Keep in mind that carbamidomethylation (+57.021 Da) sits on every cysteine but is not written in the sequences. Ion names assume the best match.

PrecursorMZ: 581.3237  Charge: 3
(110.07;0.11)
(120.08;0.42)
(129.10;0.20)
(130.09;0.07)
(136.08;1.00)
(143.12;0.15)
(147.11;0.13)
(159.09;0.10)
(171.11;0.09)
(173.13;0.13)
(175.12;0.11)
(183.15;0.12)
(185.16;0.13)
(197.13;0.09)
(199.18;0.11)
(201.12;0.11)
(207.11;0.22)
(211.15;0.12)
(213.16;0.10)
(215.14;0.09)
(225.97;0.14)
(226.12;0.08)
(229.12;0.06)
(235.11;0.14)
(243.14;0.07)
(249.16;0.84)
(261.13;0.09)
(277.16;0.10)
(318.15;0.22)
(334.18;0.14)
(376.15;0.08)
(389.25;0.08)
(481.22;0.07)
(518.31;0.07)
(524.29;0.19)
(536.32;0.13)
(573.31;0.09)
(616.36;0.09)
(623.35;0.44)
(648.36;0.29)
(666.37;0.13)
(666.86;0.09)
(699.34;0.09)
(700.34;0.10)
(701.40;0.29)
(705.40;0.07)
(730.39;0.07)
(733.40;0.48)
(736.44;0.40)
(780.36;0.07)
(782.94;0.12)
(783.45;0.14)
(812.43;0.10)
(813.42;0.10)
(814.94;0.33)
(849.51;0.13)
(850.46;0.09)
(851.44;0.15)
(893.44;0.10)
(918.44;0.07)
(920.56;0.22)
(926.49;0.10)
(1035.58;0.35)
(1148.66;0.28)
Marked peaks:
147.11 → y1 +K
389.25 → y3 +NK
536.32 → y4 +F
623.35 → y5 +S
736.44 → y6 +L
849.51 → y7 +L
920.56 → y8 +A
1035.58 → y9 +D
1148.66 → y10 +L
648.36 → y11^2 +M[Oxidation]
733.40 → y13^2 +GL
814.94 → y14^2 +Y
277.16 → b2 +IY
334.18 → b3 +G
893.44 → b8
129.10 → y1-18
130.09 → y1-17
518.31 → y4-18
616.36 → y11-64^2
782.94 → y14-64^2
249.16 → a2
143.12 → internal GL-28
171.11 → internal GL
173.13 → internal LS-28
201.12 → internal LS
207.11 → internal SF-28
229.12 → internal LD
235.11 → internal SF
261.13 → internal LM[Oxidation]
318.15 → internal GLM[Oxidation]
120.08 → imm. F
136.08 → imm. Y
783.45 → y14-64^2+i
Rank 1: IYGLM[Oxidation]LDALLSFNKK
Confidence: 99%
Explained intensity: 70%; Measured neutral mass: 1740.949 Da; Order not shown by the fragments: N13-K14

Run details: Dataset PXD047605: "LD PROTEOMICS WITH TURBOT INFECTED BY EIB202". The sample analysed here came from Scophthalmus maximus. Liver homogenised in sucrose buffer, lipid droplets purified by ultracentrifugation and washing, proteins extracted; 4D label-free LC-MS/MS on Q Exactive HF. The sample: material: liver lipid droplets; time: 48 hours post-injection; treatment: PBS injection (control). The protein sample was treated with trypsin for digestion. The instrument was Q Exactive HF, and the fragmentation method was HCD.